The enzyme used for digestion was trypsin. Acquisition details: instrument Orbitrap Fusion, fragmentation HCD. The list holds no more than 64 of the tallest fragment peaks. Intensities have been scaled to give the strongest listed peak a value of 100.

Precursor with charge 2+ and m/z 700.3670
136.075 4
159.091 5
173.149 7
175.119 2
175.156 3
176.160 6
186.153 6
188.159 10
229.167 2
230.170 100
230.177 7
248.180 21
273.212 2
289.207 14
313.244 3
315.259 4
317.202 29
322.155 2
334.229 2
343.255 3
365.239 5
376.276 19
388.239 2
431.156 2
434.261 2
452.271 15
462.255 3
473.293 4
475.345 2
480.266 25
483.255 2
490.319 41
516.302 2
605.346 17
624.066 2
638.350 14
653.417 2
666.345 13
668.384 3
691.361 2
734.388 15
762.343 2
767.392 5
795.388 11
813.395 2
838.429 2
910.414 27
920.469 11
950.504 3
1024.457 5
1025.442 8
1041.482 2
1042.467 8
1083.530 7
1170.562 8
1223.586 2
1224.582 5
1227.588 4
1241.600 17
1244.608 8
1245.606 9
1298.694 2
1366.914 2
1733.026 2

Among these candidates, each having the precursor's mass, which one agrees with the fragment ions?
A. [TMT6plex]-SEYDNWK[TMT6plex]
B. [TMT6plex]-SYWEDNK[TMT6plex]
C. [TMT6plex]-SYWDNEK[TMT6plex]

Option: B; peptide: [TMT6plex]-SYWEDNK[TMT6plex].

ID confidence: very high, 99%
Peak annotations: y1 +K[TMT6plex] (376.28); y2 +N (490.32); y3 +D (605.35); y4 +E (734.39); y5 +W (920.47); y6 +Y (1083.53); b1 +[TMT6plex]-S (317.20); b2 +Y (480.27); b3 +W (666.35); b4 +E (795.39); b5 +D (910.41); b6 +N (1024.46); y2-NH3 (473.29); b2-H2O (462.26); a1 (289.21); a2 (452.27); a3 (638.35); a4 (767.39); prec-H2O++ (691.36); int(WED) (431.16); imm. Y (136.08); imm. W (159.09); tag ion (230.17)